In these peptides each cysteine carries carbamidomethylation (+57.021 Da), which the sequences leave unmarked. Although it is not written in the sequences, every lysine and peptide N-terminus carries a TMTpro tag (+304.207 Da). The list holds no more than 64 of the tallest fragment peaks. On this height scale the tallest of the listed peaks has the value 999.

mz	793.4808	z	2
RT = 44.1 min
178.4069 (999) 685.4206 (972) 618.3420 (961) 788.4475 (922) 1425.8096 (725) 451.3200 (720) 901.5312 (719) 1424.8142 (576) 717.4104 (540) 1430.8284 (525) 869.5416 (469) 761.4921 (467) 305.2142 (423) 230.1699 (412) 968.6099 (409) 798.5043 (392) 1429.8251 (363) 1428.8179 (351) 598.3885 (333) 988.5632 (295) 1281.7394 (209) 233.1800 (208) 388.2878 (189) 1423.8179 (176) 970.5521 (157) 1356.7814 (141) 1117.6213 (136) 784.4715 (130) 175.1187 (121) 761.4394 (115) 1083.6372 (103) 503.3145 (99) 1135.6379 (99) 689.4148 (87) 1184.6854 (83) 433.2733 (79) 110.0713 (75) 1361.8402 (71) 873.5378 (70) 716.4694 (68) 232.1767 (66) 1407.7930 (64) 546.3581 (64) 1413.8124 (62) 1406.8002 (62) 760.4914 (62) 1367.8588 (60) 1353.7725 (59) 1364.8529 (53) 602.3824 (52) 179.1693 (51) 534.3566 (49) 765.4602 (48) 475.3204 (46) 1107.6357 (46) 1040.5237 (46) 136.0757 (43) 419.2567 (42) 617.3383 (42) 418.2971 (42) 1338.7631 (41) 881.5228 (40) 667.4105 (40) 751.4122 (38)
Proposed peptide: PTDVAISFK 0.90
Modified residues: only the fixed ones
Precursor mass error: +6.2 ppm
Cleavages seen: 8 of 8
Source protein: RRP12-like protein (RRP12, Q5JTH9)
Position in protein: 633-641
Protein's organism: Homo sapiens
Observed mass: 1584.947 Da
Order not fixed by the main ion series: none
Peak annotations: 305.2142 = tag ion, 451.3200 = y1, 475.3204 = a2, 503.3145 = b2, 598.3885 = y2, 618.3420 = b3, 667.4105 = y3-H2O, 685.4206 = y3, 689.4148 = a4, 717.4104 = b4, 784.4715 = p-H2O²⁺, 788.4475 = b5, 798.5043 = y4, 869.5416 = y5, 873.5378 = a6, 901.5312 = b6, 968.6099 = y6, 970.5521 = b7-H2O, 988.5632 = b7, 1083.6372 = y7, 1107.6357 = a8, 1117.6213 = b8-H2O, 1135.6379 = b8, 1184.6854 = y8

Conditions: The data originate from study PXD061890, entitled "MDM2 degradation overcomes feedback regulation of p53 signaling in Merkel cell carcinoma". The specimen is from Homo sapiens. Digestion enzyme: trypsin. Fragment spectra were generated by HCD and measured on Orbitrap Fusion Lumos.